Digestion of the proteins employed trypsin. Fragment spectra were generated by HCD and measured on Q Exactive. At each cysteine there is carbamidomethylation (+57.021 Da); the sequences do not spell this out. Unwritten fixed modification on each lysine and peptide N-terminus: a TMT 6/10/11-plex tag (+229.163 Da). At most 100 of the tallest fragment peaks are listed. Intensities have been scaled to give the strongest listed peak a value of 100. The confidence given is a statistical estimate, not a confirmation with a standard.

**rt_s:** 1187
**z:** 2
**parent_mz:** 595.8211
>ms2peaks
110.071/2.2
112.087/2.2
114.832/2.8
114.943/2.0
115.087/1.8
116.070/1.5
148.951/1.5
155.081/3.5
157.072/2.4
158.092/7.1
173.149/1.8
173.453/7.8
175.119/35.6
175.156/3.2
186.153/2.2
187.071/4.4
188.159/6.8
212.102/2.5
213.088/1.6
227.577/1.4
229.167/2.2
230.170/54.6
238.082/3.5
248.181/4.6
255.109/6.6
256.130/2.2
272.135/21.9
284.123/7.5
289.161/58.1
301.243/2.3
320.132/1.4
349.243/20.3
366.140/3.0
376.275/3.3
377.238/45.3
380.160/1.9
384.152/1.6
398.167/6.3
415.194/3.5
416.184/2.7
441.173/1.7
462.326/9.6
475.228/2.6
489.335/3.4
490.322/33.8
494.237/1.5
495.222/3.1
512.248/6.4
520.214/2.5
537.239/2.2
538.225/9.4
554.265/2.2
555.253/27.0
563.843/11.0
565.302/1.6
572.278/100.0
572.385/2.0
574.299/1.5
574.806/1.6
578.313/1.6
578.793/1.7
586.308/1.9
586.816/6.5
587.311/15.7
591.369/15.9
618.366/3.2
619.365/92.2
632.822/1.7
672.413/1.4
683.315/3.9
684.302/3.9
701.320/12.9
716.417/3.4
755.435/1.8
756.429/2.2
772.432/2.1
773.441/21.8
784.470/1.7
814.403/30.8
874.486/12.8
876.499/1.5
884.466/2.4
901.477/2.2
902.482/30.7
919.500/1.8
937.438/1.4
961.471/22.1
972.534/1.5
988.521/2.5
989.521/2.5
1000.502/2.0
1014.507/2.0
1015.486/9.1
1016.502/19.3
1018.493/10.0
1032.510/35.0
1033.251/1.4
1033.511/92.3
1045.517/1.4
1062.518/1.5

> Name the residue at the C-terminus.
Arginine (R)

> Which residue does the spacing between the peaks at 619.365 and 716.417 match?
They sit 97.052 apart, and that matches proline (P) (residue mass 97.053).

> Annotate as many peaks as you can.
175.119 y1 +R
289.161 y2 +N
475.228 y4 +GE
572.278 y5 +P
701.320 y6 +E
814.403 y7 +I
377.238 b1 +F
490.322 b2 +I
619.365 b3 +E
716.417 b4 +P
773.441 b5 +G
902.482 b6 +E
158.092 y1-NH3
272.135 y2-NH3
554.265 y5-H2O
555.253 y5-NH3
683.315 y6-H2O
755.435 b5-H2O
884.466 b6-H2O
349.243 a1
462.326 a2
591.369 a3
874.486 a6
586.816 parent-H2O 2+
587.311 parent-NH3 2+
155.081 int. PG
187.071 int. GE
284.123 int. EPG
398.167 int. PGEN
112.087 R-NH3 immonium
230.170 cleaved tag

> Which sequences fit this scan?
FIEPGENR
Est. probability: 99%

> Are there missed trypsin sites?
Count: 0.

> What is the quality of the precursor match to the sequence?
theoretical_mz=595.8220; error=-1.5 ppm.